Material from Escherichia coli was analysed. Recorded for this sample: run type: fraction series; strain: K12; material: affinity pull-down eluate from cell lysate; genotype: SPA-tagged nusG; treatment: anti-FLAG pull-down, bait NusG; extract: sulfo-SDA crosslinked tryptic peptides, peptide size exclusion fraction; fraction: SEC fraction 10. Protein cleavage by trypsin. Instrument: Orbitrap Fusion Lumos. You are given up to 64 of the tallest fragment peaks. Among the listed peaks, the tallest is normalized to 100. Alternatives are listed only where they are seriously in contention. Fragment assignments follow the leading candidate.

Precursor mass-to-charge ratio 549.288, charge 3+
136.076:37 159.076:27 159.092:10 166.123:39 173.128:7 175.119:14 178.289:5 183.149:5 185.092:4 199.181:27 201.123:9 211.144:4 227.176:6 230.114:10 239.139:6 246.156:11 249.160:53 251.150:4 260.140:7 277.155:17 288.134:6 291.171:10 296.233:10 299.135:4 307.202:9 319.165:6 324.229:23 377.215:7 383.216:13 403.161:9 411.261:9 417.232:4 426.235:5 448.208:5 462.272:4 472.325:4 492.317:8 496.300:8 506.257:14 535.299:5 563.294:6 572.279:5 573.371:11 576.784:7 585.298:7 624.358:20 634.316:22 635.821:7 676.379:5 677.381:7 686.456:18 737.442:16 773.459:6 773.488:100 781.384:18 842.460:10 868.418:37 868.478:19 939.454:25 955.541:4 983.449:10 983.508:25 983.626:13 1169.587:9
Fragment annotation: immonium Y = 136.076, immonium W = 159.092, y_1 = 175.119, y_2 = 246.156, a_2 = 249.160, b_2 = 277.155, y_3 = 383.216, internal-TWD = 403.161, y_7-NH3++ = 426.235, y_4 = 496.300, y_9-NH3++ = 576.784, y_9++ = 585.298, y_5 = 624.358, y_10++ = 635.821, y_6 = 737.442, y_7 = 868.478, y_8 = 983.508, y_9 = 1169.587
Candidates: {"YIVTWDMLQIHAR": "firm"}
PTMs: none | Chemical formula: C76H116N20O19S | Monoisotopic mass: 1644.8446 Da | Share of listed intensity explained: 33% | Bonds covered: 11 of 12 | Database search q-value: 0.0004 | Protein's organism: Escherichia coli | Observed mass: 1644.842 Da